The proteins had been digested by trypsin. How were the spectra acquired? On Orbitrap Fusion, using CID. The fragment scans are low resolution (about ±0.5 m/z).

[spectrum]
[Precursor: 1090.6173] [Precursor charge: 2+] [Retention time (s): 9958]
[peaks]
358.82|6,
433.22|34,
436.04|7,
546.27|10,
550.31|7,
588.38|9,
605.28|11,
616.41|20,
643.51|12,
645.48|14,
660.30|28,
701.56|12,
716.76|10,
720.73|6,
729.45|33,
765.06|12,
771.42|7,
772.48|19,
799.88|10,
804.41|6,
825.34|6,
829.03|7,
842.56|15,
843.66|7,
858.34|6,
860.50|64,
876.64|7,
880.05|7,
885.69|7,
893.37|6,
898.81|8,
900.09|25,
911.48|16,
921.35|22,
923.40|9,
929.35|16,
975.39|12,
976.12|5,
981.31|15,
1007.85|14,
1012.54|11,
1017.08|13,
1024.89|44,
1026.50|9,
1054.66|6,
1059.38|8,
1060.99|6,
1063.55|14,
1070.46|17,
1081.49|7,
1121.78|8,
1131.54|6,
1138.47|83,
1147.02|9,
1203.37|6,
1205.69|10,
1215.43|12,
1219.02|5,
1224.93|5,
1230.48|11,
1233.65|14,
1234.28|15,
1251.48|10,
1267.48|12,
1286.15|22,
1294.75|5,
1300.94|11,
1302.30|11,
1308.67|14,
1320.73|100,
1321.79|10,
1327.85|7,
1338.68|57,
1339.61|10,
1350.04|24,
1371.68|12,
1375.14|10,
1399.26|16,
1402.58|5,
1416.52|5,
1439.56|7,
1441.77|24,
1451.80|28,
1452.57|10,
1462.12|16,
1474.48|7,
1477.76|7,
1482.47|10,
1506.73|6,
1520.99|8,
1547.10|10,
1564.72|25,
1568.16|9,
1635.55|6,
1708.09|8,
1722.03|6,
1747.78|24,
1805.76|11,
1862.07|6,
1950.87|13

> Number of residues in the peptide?
Residues: 16.

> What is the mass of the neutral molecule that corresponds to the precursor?
2179.220 Da, calculated as (m/z − 1.00728) × 2.

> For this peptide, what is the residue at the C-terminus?
Residue: lysine (K).

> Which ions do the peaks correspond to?
y2 +GK(+229.16) at 433.22, y3 +L at 546.27, y4 +N at 660.30, y6 +AE at 860.50, y7 +D at 975.39, y8 +Y at 1138.47, y9 +L at 1251.48, y10 +S at 1338.68, y11 +L at 1451.80, y12 +I at 1564.72, b4 at 616.41, b5 +I at 729.45, b6 +L at 842.56, b7 +S at 929.35, b9 +LY at 1205.69, b10 +D at 1320.73, b12 +AE at 1520.99, b14 +NL at 1747.78, y5-H2O at 771.42, y5-NH3 at 772.48, y9-H2O at 1233.65, b7-H2O at 911.48, a4 at 588.38, a5 at 701.56, precursor-H2O(2+) at 1081.49, b6 iso1 at 843.66, b10 iso1 at 1321.79, y10 iso1 at 1339.61

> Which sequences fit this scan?
(+229.16)-SGIEILSLYDAENLGK(+229.16)
P(correct): 0.99

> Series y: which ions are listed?
y2, y3, y4, y6, y7, y8, y9, y10, y11 and y12.

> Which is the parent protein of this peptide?
Long-chain-fatty-acid--CoA ligase 5 (ACSL5, Q9ULC5), residues 226 to 241.

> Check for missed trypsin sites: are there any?
It has none.

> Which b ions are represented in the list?
b4, b5, b6, b7, b9, b10, b12 and b14.